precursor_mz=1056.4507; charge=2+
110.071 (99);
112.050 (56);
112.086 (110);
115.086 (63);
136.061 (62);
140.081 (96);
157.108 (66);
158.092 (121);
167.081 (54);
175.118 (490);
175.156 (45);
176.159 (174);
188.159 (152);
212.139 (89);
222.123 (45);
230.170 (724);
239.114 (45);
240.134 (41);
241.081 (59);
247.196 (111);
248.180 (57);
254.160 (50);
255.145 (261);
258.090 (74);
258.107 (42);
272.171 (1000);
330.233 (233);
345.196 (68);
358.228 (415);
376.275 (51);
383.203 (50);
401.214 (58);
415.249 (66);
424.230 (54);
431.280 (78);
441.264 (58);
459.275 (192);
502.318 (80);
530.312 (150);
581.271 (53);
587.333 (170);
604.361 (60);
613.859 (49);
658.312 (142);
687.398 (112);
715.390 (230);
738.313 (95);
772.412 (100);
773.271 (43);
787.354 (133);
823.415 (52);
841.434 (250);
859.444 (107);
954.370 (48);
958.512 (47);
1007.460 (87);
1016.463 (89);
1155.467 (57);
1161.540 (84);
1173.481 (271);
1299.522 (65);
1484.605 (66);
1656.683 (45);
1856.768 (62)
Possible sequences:
1. (tmt)-QTAGQGS(ph)PC(cam)EEQEEPR (almost certain)
Modified residues: a TMT 6/10/11-plex tag on the N-terminus, phosphorylation on S7 and carbamidomethylation on C9
Monoisotopic mass: 2110.8830 Da
Mass error: +1.8 ppm
Bond coverage: 12 of 15
Protein: Histone-lysine N-methyltransferase 2D (KMT2D, O14686)
Taxon: Homo sapiens
Precursor neutral mass: 2110.887 Da
Residues whose order the peaks leave open: P8-E10, Q12-E13
Fragment assignments:
- y1, 175.118
- y2, 272.171
- y3, 401.214
- y5, 658.312
- y6, 787.354
- y9, 1173.481
- b1, 358.228
- b2, 459.275
- b3, 530.312
- b4, 587.333
- b5, 715.390
- b6, 772.412
- y1-H2O, 157.108
- y1-NH3, 158.092
- y2-H2O, 254.160
- y2-NH3, 255.145
- y3-H2O, 383.203
- y9-H2O, 1155.467
- y11-H3PO4, 1299.522
- y13-H3PO4, 1484.605
- y15-H3PO4, 1656.683
- b2-H2O, 441.264
- b7-H3PO4, 841.434
- a1, 330.233
- a2, 431.280
- a3, 502.318
- a5, 687.398
- p-H3PO4^2, 1007.460
- internal PC(cam), 258.090
- internal EQ, 258.107
- internal PC(cam)EEQE, 773.271
- imm(R-NH3), 112.086
- cleaved tag, 230.170

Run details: The sample originates from Homo sapiens. Conditions of this sample: strain: KKU-100; material: biliary tract cancer cells; extract: IMAC phosphopeptide enrichment. Enzyme used for proteolysis: trypsin. The instrument was Q Exactive.